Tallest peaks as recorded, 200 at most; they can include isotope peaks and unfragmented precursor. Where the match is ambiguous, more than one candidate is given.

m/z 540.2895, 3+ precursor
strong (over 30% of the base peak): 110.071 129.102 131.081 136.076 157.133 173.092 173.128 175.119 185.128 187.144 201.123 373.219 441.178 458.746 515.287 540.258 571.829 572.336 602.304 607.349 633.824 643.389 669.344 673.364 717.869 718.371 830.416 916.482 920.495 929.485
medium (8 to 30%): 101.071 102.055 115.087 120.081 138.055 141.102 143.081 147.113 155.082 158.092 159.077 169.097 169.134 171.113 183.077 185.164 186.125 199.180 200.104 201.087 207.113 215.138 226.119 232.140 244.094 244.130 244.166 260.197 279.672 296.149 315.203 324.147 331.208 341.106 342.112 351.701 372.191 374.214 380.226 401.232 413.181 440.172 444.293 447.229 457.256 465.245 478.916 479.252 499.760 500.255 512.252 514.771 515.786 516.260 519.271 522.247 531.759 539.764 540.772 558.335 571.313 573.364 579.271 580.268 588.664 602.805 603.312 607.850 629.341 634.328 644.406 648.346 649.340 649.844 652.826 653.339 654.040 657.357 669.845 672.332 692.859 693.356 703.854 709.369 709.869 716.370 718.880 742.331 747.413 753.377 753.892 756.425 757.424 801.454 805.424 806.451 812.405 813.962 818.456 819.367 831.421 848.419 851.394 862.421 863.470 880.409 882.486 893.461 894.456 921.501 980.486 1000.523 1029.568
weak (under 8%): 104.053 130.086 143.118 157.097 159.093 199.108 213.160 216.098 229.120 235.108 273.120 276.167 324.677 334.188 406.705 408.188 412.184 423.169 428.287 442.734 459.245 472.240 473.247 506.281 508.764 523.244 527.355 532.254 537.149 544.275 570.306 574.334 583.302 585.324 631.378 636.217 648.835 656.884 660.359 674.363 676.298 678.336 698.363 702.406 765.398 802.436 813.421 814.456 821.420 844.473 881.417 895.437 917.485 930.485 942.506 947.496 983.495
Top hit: IAPATQYDVESIRR, probability 90%
Modified residues: none; Chemical formula: C70H115N21O23; Theoretical neutral mass: 1617.8475 Da; Backbone bonds with an ion: 7 of 13; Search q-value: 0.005
Ions assigned: 101.071 is Q immonium | 102.055 is E immonium | 136.076 is Y immonium | 157.133 is a2 | 158.092 is y1-NH3 | 175.119 is y1 | 185.128 is b2 | 380.226 is y6^2+ | 478.916 is y12^3+ | 479.252 is y12^3+ 13C | 519.271 is y8^2+ | 583.302 is y9^2+ | 633.824 is y10^2+ | 634.328 is y10^2+ 13C | 669.344 is y11^2+ | 669.845 is y11^2+ 13C | 717.869 is y12^2+ | 718.371 is y12^2+ 13C
Another precursor seems to contribute: SAGGYAQLVGR, 2+, precursor 539.79. Ions: 159.077 is b2 | 216.098 is b3 | 232.140 is y2 | 273.120 is b4 | 331.208 is y3 | 444.293 is y4 | 643.389 is y6 | 806.451 is y7 | 863.470 is y8 | 920.495 is y9

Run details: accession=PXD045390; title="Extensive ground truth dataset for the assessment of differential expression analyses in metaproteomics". The protease used was trypsin. For these measurements the instrument was Orbitrap Exploris 480 and fragmentation was done by HCD.